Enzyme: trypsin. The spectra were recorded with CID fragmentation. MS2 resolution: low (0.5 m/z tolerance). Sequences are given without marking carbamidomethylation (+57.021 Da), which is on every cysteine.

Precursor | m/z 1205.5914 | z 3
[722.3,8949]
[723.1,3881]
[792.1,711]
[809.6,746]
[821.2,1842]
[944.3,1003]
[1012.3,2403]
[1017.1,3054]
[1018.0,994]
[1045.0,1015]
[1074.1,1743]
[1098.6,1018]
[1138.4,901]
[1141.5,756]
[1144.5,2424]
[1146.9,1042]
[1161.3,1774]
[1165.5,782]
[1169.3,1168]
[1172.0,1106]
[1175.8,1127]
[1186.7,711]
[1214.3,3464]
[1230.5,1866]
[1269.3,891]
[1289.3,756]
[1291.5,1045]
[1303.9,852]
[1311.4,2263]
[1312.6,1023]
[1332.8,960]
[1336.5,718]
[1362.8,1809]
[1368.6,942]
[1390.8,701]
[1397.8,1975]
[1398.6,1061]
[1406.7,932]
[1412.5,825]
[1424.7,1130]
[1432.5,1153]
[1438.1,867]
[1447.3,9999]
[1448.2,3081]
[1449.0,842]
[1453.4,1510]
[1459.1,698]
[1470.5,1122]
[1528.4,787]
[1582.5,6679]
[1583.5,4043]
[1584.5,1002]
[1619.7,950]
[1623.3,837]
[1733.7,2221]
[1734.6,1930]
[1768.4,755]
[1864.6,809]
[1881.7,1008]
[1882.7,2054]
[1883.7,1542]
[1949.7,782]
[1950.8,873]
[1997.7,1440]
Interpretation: AVAQDN[+0.9840]TENPDLSIIWIDPDDFPLLVPYWEK
Posterior probability: 40%
Other contenders: AVAQDNTEN[+0.9840]PDLSIIWIDPDDFPLLVPYWEK [35%]; AVAQ[+0.9840]DNTENPDLSIIWIDPDDFPLLVPYWEK [10%]
The peaks do not settle the modification site.
Fragment assignments under the best match: 722.3 -> y5; 723.1 -> y5 13C; 792.1 -> b15++; 809.6 -> y13++; 821.2 -> y6; 944.3 -> b9; 1017.1 -> y16++; 1144.5 -> y9; 1230.5 -> y20++; 1269.3 -> b12; 1291.5 -> y10; 1336.5 -> y22++; 1397.8 -> b25++; 1438.1 -> b26-H2O++; 1447.3 -> b26++; 1582.5 -> b15; 1583.5 -> b15 13C; 1623.3 -> y27++; 1733.7 -> y14; 1734.6 -> y14 13C; 1881.7 -> b17